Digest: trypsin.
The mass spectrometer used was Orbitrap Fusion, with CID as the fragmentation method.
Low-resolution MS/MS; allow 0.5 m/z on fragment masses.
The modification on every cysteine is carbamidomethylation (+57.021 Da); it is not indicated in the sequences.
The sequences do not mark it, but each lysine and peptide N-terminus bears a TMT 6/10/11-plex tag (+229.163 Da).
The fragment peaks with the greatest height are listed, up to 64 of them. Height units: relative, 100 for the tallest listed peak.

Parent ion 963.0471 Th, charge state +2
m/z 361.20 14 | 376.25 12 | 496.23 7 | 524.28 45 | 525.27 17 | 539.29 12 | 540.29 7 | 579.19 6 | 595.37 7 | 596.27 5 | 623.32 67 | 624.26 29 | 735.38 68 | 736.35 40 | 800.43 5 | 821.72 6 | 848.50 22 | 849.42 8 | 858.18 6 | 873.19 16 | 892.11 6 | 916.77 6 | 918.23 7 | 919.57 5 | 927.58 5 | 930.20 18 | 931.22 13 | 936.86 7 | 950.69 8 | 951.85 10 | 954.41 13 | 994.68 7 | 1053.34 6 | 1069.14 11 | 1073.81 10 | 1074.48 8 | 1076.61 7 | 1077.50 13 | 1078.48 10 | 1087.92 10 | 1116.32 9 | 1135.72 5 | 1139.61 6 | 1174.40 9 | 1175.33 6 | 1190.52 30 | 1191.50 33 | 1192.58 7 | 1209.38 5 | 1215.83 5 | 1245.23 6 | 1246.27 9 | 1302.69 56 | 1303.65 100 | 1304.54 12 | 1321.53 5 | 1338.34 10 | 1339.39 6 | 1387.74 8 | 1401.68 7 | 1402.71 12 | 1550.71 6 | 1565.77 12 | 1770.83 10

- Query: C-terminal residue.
  K (lysine).

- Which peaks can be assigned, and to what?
  - y1, 376.25
- y2, 539.29
- y4, 735.38
- y5, 848.50
- y7, 1076.61
- y9, 1302.69
- y10, 1401.68
- b1, 361.20
- b2, 524.28
- b3, 623.32
- b5, 849.42
- b7, 1077.50
- b8, 1190.52
- a2, 496.23
- a3, 595.37
- b2 iso1, 525.27
- b3 iso1, 624.26
- y4 iso1, 736.35
- b7 iso1, 1078.48

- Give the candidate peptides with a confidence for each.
  MYVPEDLLPVYK
Reliability: very strong, 99%
Close rivals: none

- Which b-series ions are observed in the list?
  b1, b2, b3, b5, b7 and b8.

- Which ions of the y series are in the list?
  y1, y2, y4, y5, y7, y9 and y10.